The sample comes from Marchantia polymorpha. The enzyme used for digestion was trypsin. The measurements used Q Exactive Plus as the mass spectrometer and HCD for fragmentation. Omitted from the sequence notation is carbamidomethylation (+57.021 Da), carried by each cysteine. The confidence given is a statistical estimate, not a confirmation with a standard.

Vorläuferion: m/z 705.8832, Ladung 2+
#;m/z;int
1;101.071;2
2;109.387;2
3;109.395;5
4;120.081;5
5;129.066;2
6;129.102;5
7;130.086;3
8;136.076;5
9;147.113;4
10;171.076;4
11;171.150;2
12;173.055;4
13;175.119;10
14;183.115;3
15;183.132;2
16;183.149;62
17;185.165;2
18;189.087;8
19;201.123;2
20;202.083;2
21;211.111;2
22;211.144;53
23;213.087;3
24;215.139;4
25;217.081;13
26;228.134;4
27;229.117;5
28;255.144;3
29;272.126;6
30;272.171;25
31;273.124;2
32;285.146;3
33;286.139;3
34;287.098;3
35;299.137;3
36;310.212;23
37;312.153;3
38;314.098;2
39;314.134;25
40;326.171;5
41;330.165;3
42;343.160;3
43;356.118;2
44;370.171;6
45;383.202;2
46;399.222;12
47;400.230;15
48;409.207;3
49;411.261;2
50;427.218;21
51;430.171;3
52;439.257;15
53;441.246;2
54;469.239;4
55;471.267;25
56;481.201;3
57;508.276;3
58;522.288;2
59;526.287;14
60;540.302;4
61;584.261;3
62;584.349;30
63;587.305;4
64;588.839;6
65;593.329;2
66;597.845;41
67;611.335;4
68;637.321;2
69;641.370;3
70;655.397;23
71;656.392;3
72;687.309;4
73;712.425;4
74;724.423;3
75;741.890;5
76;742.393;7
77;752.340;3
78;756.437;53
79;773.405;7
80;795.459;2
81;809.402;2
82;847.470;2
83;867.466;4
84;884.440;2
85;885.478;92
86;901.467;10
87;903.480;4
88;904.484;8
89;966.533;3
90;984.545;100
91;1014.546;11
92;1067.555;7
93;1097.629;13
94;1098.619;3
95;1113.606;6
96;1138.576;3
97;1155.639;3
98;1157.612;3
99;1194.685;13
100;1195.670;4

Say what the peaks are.
984.545 is y9 | 885.478 is y8 | 183.149 is int(PI-CO) | 756.437 is y7 | 211.144 is int(PI) | 597.845 is y11++ | 584.349 is y5 | 272.171 is y2 | 471.267 is y4 | 314.134 is b3 | 310.212 is int(PIV) | 427.218 is b4 | 400.230 is y3 | 439.257 is int(PIVE) | 526.287 is b5 | 217.081 is b2 | 1194.685 is y11 | 1097.629 is y10 | 399.222 is a4 | 175.119 is y1 | 189.087 is a2 | 588.839 is y11-H2O++ | 326.171 is int(DPI) | 229.117 is int(VE) | 867.466 is y8-H2O | 611.335 is int(PIVETA) | 540.302 is int(PIVET) | 409.207 is b4-H2O | 330.165 is int(VET) | 255.144 is y2-NH3 | 312.153 is int(VET-H2O) | 508.276 is b5-H2O | 966.533 is y9-H2O | 286.139 is a3 | 213.087 is int(DP) | 201.123 is int(VE-CO) | 809.402 is b8-H2O | 383.202 is y3-NH3 | 637.321 is b6-H2O | 101.071 is immonium Q

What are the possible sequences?
TDPIVETALAQPR [near certain]

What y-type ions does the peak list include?
y1, y2, y3, y4, y5, y7, y8, y9, y10 and y11.

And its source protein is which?
Uncharacterized protein (Mp_4g10230, A0AAF6B8D8), residues 76 to 88.

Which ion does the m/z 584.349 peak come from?
The peak at m/z 584.349 comes from y5, that is, the last 5 residues (LAQPR), charge 1+.

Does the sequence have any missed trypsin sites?
None.